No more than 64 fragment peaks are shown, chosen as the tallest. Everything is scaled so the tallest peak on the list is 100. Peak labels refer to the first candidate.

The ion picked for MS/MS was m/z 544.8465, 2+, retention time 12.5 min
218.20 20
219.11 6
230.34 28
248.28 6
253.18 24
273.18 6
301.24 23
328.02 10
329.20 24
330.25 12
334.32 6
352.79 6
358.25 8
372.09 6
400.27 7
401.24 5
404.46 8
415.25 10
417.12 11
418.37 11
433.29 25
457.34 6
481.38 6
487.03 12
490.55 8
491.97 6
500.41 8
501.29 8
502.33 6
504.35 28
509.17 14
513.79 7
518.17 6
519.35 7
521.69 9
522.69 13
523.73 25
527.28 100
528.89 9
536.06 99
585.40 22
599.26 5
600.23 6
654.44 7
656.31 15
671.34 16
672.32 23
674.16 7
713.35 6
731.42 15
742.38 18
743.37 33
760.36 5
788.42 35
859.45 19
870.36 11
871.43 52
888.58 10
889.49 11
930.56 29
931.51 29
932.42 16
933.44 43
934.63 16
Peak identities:
433.29  y2
504.35  y3
731.42  y5
788.42  y6
301.24  b1
415.25  b3
585.40  b4
656.31  b5
713.35  b6
273.18  a1
536.06  precursor-H2O^2
Top hit: [TMT6plex]-AGGK[Acetyl]AGK[TMT6plex] (firm, 99%)
Molecular formula: C42[13C]8H87N11[15N]2O13
Matched intensity: 26%

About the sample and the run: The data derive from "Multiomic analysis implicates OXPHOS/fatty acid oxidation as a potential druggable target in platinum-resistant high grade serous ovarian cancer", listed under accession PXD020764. The sample derives from Homo sapiens. The sample: material: cells; health: high grade serous ovarian cancer; extract: acetyl-lysine peptide enrichment (acetylome); multiplexed conditions: cell line pairs (platinum-sensitive and resistant), carboplatin 8 h, 24 h or vehicle, plus bridge channel. Peptides were produced with trypsin as the protease. MS/MS on Orbitrap Fusion, fragmentation by CID. Low-resolution MS/MS; allow 0.5 m/z on fragment masses.